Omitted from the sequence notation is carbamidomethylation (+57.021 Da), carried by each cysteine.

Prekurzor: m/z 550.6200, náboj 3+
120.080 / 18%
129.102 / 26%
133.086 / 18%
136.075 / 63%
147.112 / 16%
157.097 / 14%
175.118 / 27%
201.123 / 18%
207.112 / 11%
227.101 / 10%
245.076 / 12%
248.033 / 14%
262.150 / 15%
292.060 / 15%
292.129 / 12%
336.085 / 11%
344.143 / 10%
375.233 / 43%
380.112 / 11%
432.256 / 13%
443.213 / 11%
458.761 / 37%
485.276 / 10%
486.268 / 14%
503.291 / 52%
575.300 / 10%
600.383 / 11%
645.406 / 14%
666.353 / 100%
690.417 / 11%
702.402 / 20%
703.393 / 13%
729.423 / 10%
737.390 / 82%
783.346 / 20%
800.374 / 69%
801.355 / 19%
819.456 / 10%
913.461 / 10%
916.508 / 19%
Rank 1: (carb)-KLEAAEDIAYQLSR (0.99)
PTMs: carbamylation on the N-terminus | Formula: C71H116N20O25 | Share of listed intensity explained: 58% | Bond coverage: 7 of 13 | Protein: Prohibitin 1 (PHB1, P35232) | Protein's organism: Homo sapiens
Ions assigned:
120.080 / 18% = none
129.102 / 26% = none
133.086 / 18% = none
136.075 / 63% = imm Y
147.112 / 16% = none
157.097 / 14% = none
175.118 / 27% = y1
201.123 / 18% = internal LS
207.112 / 11% = none
227.101 / 10% = none
245.076 / 12% = internal ED
248.033 / 14% = none
262.150 / 15% = y2
292.060 / 15% = none
292.129 / 12% = internal YQ
336.085 / 11% = none
344.143 / 10% = none
375.233 / 43% = y3
380.112 / 11% = none
432.256 / 13% = none
443.213 / 11% = none
458.761 / 37% = none
485.276 / 10% = none
486.268 / 14% = y4-NH3
503.291 / 52% = y4
575.300 / 10% = none
600.383 / 11% = none
645.406 / 14% = none
666.353 / 100% = y5
690.417 / 11% = none
702.402 / 20% = none
703.393 / 13% = none
729.423 / 10% = none
737.390 / 82% = y6
783.346 / 20% = b7-NH3
800.374 / 69% = b7
801.355 / 19% = none
819.456 / 10% = none
913.461 / 10% = b8
916.508 / 19% = none

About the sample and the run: Biological source: Homo sapiens. Sample details: run type: fraction series; strain: HEK293; material: cells; dose: 1 mg peptide; fraction: 01. The proteins had been digested by trypsin. Tandem mass spectra were obtained by HCD.